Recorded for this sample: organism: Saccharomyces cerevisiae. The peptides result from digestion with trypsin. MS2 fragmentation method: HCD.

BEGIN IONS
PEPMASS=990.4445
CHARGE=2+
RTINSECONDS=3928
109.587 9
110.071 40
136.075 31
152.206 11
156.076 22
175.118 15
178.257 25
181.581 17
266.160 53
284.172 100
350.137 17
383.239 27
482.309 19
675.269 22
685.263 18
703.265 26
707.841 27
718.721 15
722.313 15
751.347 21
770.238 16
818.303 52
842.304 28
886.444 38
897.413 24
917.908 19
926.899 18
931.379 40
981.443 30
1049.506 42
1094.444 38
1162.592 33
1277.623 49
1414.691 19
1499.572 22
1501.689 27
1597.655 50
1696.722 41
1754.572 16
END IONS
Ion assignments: 284.172 is y2; 383.239 is y3; 482.309 is y4; 886.444 is y7; 1049.506 is y8; 1162.592 is y9; 1277.623 is y10; 1414.691 is y11; 707.841 is y11++; 1501.689 is y12; 751.347 is y12++; 897.413 is y14++; 350.137 is b3; 703.265 is b6; 818.303 is b7; 931.379 is b8; 1094.444 is b9; 685.263 is b11++; 1597.655 is b13; 1696.722 is b14; 266.160 is y2-H2O; 675.269 is a6; 981.443 is precursor-H2O++; 110.071 is imm H; 136.075 is imm Y
First choice: ADYESHN[+0.9840]LYTC[+71.0371]EVVHK, strong, 90%
Measured neutral mass: 1978.874 Da